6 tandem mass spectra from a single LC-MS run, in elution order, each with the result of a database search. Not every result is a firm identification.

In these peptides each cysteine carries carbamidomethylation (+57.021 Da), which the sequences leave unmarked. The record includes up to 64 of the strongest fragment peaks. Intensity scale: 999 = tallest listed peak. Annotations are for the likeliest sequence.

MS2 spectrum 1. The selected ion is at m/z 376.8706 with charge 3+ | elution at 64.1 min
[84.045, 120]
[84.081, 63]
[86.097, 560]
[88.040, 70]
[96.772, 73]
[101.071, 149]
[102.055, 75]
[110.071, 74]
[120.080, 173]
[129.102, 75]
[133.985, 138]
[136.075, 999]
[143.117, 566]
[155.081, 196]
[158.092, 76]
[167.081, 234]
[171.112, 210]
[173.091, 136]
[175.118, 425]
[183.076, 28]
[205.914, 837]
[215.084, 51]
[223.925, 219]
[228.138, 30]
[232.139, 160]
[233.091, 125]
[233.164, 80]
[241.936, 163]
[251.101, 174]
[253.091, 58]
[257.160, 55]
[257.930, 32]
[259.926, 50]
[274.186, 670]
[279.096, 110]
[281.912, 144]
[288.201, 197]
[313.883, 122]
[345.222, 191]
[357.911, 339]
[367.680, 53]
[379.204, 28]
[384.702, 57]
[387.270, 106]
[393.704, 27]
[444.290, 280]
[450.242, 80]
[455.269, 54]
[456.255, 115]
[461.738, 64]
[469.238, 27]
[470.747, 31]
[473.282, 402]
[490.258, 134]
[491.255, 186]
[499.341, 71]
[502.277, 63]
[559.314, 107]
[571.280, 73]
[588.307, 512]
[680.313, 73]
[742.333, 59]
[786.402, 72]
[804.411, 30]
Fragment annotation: no assignments
ID: no reliable match

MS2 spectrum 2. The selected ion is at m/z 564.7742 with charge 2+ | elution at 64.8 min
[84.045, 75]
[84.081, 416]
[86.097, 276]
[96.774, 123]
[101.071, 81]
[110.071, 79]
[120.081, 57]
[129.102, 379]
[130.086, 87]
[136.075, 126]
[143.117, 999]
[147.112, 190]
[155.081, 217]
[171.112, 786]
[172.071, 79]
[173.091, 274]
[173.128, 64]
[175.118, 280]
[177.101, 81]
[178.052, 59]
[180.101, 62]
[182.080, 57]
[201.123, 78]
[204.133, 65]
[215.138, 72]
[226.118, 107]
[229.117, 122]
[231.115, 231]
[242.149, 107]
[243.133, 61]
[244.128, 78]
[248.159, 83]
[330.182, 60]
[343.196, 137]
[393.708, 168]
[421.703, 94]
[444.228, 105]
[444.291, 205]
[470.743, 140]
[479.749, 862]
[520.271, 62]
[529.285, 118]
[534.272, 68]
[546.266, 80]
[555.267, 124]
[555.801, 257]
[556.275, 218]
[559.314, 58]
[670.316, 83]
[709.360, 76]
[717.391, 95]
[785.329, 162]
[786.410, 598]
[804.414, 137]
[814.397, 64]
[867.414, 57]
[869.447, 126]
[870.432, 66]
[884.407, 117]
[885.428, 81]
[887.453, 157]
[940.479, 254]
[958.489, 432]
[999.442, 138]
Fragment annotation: no assignments
ID: no reliable match

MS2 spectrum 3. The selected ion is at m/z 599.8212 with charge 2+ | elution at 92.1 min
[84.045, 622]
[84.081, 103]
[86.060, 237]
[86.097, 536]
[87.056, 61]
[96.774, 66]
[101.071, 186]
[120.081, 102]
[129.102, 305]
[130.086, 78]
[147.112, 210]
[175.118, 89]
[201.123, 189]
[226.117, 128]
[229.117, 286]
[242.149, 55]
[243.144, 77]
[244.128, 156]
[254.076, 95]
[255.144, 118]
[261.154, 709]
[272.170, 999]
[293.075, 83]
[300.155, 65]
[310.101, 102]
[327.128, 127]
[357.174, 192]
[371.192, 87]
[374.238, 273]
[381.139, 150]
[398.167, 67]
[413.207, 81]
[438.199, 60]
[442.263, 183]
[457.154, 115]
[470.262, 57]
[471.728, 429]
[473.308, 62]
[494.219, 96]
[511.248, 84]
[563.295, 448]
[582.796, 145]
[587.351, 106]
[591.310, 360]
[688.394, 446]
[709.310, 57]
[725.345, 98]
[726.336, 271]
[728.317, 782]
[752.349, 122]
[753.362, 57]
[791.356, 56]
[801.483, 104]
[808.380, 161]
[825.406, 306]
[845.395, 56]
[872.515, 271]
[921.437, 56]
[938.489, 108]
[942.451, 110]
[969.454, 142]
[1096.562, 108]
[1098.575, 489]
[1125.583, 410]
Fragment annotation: no assignments
ID: unknown

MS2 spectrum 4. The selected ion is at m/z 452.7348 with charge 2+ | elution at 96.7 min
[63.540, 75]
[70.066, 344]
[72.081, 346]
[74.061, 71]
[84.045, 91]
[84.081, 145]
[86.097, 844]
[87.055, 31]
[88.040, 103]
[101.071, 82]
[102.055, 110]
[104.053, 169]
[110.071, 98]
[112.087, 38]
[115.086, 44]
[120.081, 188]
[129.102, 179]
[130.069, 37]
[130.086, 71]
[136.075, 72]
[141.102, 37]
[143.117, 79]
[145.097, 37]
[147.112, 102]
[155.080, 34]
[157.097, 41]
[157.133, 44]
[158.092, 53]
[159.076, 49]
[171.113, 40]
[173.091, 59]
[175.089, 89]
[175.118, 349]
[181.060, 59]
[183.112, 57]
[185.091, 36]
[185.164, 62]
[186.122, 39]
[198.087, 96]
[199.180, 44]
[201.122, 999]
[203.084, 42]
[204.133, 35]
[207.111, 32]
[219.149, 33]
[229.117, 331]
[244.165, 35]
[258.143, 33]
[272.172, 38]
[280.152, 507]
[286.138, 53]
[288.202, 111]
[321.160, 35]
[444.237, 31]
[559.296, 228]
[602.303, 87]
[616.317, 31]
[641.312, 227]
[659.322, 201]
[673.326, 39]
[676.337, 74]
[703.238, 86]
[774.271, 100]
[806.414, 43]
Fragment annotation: no assignments
ID: not identified

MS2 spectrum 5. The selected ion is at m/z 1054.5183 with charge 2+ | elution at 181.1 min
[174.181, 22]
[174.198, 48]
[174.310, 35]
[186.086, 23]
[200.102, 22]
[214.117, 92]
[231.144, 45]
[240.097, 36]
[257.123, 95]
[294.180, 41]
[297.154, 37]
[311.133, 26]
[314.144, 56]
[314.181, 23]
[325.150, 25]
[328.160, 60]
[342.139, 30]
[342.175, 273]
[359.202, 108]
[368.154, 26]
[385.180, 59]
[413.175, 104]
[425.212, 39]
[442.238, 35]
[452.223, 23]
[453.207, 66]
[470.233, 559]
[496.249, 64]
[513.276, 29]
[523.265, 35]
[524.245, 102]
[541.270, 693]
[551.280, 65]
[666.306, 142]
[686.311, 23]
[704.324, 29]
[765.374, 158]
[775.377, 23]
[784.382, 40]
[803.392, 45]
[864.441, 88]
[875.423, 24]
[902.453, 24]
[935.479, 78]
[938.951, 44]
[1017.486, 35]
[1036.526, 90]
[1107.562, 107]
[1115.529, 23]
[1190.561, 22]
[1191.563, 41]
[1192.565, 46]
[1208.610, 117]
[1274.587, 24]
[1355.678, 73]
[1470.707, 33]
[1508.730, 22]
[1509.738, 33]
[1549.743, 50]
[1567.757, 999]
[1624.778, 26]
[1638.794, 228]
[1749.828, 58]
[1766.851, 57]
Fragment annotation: no assignments
ID: none found

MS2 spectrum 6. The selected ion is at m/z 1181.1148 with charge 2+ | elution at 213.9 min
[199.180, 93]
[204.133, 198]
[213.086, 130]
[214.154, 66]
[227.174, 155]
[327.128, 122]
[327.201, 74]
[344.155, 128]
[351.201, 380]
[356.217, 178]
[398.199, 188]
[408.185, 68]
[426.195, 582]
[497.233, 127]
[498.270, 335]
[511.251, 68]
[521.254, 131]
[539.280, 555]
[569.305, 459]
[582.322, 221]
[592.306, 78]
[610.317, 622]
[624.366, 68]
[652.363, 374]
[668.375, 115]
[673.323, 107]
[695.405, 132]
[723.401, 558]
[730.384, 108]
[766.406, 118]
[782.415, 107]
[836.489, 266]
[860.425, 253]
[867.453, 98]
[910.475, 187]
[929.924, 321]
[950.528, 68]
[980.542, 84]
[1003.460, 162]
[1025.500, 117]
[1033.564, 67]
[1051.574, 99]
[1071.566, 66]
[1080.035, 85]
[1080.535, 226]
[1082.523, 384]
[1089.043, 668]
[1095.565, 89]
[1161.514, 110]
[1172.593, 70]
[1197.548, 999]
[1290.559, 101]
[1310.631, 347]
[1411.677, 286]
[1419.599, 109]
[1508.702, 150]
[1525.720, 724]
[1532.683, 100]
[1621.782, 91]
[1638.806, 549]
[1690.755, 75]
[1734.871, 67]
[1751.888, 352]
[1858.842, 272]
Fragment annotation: no assignments
ID: unassigned

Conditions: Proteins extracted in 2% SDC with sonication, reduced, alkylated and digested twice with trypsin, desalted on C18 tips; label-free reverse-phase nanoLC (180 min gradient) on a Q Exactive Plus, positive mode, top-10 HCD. Experimental condition: organism: Synechococcus; treatment: cyanophage infection. The protease used was trypsin. Method used for fragmentation: HCD.